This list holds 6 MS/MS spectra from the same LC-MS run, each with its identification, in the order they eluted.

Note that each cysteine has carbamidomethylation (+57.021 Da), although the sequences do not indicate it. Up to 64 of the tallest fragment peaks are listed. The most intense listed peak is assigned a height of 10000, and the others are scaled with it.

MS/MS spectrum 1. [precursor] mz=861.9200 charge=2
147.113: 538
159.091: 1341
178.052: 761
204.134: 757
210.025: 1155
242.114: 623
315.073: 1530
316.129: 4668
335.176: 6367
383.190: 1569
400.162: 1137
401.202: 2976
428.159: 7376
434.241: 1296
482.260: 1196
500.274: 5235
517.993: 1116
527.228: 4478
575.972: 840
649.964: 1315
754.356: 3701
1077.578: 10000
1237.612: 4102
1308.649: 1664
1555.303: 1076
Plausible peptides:
1) WEVACPLIGNSPHSR, probability 0.90
Formula: C75H115N23O22S | Calculated monoisotopic mass: 1721.8308 Da | Error: -3.1 ppm | Bonds covered: 5 of 14 | Protein's organism: Caenorhabditis elegans
Annotation: 159.091 -> imm(W); 316.129 -> b2; 754.356 -> y7; 1077.578 -> y10; 1237.612 -> y11; 1308.649 -> y12

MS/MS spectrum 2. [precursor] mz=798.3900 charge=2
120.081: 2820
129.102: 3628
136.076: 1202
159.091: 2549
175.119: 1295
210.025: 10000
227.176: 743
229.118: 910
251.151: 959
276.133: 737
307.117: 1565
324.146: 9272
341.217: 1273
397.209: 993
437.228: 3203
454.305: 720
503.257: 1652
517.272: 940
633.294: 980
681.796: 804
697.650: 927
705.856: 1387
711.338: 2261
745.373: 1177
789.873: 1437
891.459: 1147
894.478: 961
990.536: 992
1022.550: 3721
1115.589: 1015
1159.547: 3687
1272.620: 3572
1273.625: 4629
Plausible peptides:
1) WHLGEYVWQSYK, probability 0.90
Formula: C78H102N18O19 | Calculated monoisotopic mass: 1594.7569 Da | Error: +5.4 ppm | Bonds covered: 4 of 11 | Protein's organism: Caenorhabditis elegans
Annotation: 129.102 -> y1-H2O; 136.076 -> imm(Y); 159.091 -> imm(W); 324.146 -> b2; 397.209 -> y3; 437.228 -> b3; 711.338 -> y5; 789.873 -> precursor-NH3(2+); 1159.547 -> y9; 1272.620 -> y10; 1273.625 -> y10 isotope

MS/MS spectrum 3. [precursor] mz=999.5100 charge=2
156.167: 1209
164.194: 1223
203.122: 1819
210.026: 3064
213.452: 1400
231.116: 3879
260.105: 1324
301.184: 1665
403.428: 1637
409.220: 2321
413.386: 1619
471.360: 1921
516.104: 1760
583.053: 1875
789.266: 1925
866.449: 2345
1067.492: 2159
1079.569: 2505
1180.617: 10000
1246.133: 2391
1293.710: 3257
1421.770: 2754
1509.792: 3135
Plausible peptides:
1) MVVCSQLTTLDDIIYAR, probability 0.90
Formula: C86H144N22O28S2 | Calculated monoisotopic mass: 1996.9962 Da | Error: +4.6 ppm | Bonds covered: 6 of 16 | Protein's organism: Caenorhabditis elegans
Annotation: 203.122 -> a2; 231.116 -> b2; 260.105 -> int VC; 409.220 -> y3; 1079.569 -> y9; 1180.617 -> y10; 1293.710 -> y11; 1421.770 -> y12

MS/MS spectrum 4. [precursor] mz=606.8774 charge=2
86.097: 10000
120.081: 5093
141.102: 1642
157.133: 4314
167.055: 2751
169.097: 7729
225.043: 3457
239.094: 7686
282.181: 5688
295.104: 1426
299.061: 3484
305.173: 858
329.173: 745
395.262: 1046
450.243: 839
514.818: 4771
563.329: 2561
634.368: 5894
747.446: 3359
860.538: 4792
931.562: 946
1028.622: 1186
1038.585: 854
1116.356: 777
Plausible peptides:
1) AIPALLAIFQR, probability 0.99
Formula: C58H97N15O13 | Calculated monoisotopic mass: 1211.7390 Da | Error: +1.0 ppm | Bonds covered: 7 of 10 | Protein's organism: Caenorhabditis elegans
Annotation: 86.097 -> imm(L/I); 120.081 -> imm(F); 141.102 -> int PA-CO; 157.133 -> a2; 169.097 -> int PA; 282.181 -> b3; 395.262 -> int IPAL; 450.243 -> y3; 514.818 -> y9(2+); 563.329 -> y4; 634.368 -> y5; 747.446 -> y6; 860.538 -> y7; 931.562 -> y8; 1028.622 -> y9

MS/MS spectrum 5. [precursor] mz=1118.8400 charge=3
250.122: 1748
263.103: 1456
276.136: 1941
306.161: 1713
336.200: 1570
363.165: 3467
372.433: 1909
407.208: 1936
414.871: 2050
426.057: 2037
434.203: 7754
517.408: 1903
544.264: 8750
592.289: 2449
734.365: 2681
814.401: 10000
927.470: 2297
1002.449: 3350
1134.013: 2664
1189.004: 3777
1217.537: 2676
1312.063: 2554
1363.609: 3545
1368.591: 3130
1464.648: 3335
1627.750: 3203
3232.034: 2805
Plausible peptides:
1) SFQAWLVEQFDGGFDYTFECIGNVHTMR, probability 0.90
Formula: C152H212N38O45S2 | Calculated monoisotopic mass: 3353.4910 Da | Error: +2.1 ppm | Bonds covered: 11 of 27 | Protein's organism: Caenorhabditis elegans
Annotation: 263.103 -> int FD; 276.136 -> int FQ; 306.161 -> y2; 363.165 -> b3; 407.208 -> y3; 434.203 -> b4; 544.264 -> y4; 814.401 -> y7; 927.470 -> y8; 1002.449 -> y17(2+); 1189.004 -> y20-NH3(2+); 1363.609 -> y11; 1464.648 -> y12; 1627.750 -> y13

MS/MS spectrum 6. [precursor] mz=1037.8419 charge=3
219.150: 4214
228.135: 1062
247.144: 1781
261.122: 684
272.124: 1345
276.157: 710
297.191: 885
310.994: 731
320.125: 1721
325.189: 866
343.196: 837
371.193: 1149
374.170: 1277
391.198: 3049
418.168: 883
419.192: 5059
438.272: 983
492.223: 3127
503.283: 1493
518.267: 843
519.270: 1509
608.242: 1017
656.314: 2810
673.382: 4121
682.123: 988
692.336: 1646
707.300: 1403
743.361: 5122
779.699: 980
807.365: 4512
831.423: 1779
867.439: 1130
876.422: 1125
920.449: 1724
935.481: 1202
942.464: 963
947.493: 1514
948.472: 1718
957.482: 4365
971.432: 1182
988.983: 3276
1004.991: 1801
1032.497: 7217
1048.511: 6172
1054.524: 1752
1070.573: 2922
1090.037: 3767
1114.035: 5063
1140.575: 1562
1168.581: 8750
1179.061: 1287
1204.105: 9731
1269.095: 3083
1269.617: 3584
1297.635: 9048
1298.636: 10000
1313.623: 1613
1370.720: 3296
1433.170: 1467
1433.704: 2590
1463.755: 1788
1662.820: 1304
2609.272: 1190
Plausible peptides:
1) VFGDVGMAGVAVDSVEDMRQLFDGINLEK, probability 0.90
Formula: C135H215N35O45S2 | Calculated monoisotopic mass: 3110.5053 Da | Error: -0.5 ppm | Bonds covered: 12 of 28 | Protein's organism: Caenorhabditis elegans
Annotation: 219.150 -> a2; 228.135 -> int AGV; 247.144 -> b2; 272.124 -> int GDV; 276.157 -> y2; 320.125 -> int FGD; 391.198 -> a4; 419.192 -> b4; 503.283 -> y4; 518.267 -> b5; 673.382 -> y6; 935.481 -> y8; 1004.991 -> y17(2+); 1032.497 -> b20(2+); 1054.524 -> y18(2+); 1090.037 -> y19(2+); 1297.635 -> y24(2+); 1433.170 -> y27(2+); 1463.755 -> y12; 2609.272 -> b25

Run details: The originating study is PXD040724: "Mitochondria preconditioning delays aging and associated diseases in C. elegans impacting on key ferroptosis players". The sample was sourced from Caenorhabditis elegans. About 4000 worms per sample lysed with a TissueLyser II, in-solution tryptic digestion, micro-SPE clean-up, LC-MS/MS on a Q Exactive. The sample: material: whole worms; extract: tryptic digest of worm lysate. Digestion: trypsin. Data acquired on Q Exactive.